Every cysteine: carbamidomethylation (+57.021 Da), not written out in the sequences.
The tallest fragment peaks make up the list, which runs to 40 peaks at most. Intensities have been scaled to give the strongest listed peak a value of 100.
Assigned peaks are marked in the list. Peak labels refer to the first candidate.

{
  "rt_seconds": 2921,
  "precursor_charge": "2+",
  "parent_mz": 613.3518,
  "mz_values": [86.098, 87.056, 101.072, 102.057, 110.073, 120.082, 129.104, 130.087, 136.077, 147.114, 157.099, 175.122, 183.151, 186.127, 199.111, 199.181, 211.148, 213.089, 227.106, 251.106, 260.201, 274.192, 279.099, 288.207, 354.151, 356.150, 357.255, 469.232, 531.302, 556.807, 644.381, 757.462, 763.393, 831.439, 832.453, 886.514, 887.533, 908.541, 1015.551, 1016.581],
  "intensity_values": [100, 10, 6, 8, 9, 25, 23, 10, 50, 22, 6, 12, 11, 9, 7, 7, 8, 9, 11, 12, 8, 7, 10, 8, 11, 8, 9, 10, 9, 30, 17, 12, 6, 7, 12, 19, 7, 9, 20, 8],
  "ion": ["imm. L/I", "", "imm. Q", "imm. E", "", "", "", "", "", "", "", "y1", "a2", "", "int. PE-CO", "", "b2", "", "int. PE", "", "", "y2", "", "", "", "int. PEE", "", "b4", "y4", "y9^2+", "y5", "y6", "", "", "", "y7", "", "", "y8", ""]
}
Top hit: LPEEIIQEVR
Conf.: 99%
Lower-ranked matches: none found
Modifications: none
Molecular formula: C54H92N14O18
Calculated mass: 1224.6714 Da
Precursor error: +14.4 ppm
Intensity explained: 51%
Bonds covered: 8 of 9
Organism: Homo sapiens
Cleavage: one end was not made by the enzyme
Stretches of unproven order: Q7-E8

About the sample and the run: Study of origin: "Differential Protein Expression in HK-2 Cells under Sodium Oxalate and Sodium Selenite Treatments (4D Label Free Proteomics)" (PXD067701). Organism(s): Homo sapiens. Human proximal tubular HK-2 cells were exposed to sodium oxalate (with sodium selenite also studied) to investigate oxalate-induced injury and ferroptosis by label-free proteomics. These runs hold untreated HK-2 cells and sodium oxalate-treated cells, three replicates each. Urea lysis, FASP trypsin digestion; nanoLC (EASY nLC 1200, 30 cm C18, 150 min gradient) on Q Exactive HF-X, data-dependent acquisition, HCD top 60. The enzyme used for digestion was trypsin. Method used for fragmentation: HCD.